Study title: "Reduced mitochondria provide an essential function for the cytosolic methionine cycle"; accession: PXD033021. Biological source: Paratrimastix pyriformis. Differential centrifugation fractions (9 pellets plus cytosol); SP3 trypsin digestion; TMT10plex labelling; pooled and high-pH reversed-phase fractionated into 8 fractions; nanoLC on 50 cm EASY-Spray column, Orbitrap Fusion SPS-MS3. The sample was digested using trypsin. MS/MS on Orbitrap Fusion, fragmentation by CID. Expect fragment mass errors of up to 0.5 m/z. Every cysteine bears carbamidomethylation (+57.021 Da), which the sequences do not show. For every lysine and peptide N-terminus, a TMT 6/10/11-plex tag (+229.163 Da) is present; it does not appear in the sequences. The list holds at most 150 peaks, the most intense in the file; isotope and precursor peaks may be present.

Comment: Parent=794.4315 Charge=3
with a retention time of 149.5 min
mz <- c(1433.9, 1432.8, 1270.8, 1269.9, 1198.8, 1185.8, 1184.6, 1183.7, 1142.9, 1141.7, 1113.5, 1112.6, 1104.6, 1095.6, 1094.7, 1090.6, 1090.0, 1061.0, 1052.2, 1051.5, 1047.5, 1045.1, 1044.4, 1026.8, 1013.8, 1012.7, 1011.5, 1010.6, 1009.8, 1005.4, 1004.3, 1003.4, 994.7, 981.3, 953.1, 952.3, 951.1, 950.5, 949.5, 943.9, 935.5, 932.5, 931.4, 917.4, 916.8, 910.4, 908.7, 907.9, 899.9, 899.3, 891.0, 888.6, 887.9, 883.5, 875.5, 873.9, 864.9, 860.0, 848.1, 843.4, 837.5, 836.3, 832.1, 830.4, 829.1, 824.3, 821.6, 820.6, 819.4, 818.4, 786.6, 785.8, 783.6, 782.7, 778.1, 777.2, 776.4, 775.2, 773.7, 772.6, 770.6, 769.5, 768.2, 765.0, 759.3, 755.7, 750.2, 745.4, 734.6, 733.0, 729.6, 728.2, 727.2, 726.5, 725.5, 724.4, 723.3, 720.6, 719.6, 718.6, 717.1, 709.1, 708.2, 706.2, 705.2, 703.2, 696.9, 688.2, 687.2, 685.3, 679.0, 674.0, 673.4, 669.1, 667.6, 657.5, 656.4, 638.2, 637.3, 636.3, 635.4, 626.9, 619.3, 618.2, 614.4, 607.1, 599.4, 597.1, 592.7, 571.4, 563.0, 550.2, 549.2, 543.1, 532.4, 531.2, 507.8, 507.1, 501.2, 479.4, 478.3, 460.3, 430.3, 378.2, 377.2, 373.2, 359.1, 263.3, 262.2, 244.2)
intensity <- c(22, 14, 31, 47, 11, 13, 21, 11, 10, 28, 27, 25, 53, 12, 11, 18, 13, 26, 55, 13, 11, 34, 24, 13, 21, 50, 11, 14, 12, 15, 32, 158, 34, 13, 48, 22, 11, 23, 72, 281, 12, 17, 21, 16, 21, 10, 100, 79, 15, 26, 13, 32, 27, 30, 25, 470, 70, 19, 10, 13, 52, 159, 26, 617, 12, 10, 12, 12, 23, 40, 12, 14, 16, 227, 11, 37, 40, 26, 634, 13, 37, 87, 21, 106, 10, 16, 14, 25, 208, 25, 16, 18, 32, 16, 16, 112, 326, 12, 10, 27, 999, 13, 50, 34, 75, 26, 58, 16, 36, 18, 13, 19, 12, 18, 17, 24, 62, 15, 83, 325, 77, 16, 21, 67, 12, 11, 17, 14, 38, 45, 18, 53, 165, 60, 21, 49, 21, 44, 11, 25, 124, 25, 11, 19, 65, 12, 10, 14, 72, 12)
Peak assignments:
y2 262.2
y3 377.2
y4 478.3
y5 549.2
y6 636.3
y7 723.3
y8 836.3
y9 949.5
y10 1112.6
b4 656.4
b5 769.5
b6 883.5
b7 1012.7
b8 1141.7
b9^2 635.4
b10^2 717.1
b11^2 773.7
b12^2 830.4
b13^2 873.9
b16^2 1003.4
y5-H2O 531.2
y6-H2O 618.2
y8-H2O 818.4
b15-H2O^2 or b15-NH3^2 943.9
y3 isotope 378.2
y4 isotope 479.4
y5-H2O isotope 532.4
y5 isotope 550.2
y6 isotope 637.3
b4 isotope 657.5
y7 isotope 724.4
b5 isotope 770.6
y8 isotope 837.5
y9 isotope 950.5
b7 isotope 1013.8
b8 isotope 1142.9
Candidate: SLLLLNEEQYLLSSATDSR
Posterior probability: 99%
Alternative assignments: none found
Mods: only the fixed ones; Formula: C101[13C]4H174N25[15N]O36; Share of listed intensity explained: 64%; From protein: WD-40 repeat protein (PAPYR_7682, A0ABQ8UCF2); Location: 353-371; Neutral mass: 2380.273 Da